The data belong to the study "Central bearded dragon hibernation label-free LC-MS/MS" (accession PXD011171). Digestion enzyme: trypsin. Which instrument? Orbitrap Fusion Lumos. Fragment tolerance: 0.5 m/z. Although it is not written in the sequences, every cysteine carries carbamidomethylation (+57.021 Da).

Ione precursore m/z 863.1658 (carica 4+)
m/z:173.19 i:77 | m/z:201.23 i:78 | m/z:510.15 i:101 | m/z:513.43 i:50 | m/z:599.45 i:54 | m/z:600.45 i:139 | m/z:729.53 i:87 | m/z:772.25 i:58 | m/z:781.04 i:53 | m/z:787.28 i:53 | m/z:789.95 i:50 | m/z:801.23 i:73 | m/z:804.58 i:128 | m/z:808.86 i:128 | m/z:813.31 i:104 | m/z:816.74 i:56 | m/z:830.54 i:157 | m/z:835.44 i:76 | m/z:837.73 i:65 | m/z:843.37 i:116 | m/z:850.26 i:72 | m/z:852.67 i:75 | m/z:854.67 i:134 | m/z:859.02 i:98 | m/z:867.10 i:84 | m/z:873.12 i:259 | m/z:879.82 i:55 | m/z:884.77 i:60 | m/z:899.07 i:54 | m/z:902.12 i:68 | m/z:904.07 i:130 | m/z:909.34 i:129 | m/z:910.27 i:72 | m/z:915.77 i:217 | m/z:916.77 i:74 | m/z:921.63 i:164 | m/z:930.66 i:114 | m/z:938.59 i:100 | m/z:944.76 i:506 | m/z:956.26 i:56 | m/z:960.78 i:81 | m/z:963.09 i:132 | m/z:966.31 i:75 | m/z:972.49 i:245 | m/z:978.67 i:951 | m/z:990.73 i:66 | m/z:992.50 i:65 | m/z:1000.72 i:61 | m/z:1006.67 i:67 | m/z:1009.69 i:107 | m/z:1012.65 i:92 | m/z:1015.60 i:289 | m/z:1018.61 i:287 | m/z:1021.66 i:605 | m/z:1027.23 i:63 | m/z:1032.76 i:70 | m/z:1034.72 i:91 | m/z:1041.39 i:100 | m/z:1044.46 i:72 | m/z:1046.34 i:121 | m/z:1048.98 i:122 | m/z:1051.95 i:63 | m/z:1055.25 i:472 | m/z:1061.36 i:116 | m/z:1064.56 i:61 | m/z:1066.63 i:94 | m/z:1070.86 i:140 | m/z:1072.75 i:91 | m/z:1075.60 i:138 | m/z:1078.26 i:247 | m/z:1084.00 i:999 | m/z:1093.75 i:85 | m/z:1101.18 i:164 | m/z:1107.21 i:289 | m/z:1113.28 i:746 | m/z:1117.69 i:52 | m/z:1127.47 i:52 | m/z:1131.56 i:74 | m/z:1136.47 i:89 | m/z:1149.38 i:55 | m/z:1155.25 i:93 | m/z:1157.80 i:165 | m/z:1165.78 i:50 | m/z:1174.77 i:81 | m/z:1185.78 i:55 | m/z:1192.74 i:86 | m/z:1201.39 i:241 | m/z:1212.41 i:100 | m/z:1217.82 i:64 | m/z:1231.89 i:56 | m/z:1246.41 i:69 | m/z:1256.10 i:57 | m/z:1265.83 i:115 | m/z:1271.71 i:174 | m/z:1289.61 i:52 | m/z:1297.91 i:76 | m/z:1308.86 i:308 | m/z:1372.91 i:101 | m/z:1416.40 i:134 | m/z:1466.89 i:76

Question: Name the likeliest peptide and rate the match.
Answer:
1. LSSTETSQSQSSHEEFRQEPVGSTTESPIRK, 0.99

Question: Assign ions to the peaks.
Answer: [(173.19, "a2+"), (201.23, "b2+"), (513.43, "y4+"), (600.45, "y5+"), (729.53, "y6+"), (830.54, "y7+"), (843.37, "y15++"), (859.02, "precursor-H2O++++"), (873.12, "y23+++"), (915.77, "y24+++"), (944.76, "y25+++"), (1018.61, "y9+"), (1055.25, "y28+++"), (1075.60, "y10+"), (1084.00, "y29+++"), (1113.28, "y30+++"), (1136.47, "b11+"), (1157.80, "y20++"), (1174.77, "y11+"), (1201.39, "y21++"), (1271.71, "y12+"), (1308.86, "y23++"), (1372.91, "y24++"), (1416.40, "y25++"), (1466.89, "y26++")]

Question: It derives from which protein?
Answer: Connector enhancer of kinase suppressor of ras 2 isoform X1 (CNKSR2, A0A6J0T8E1), residues 730 to 760.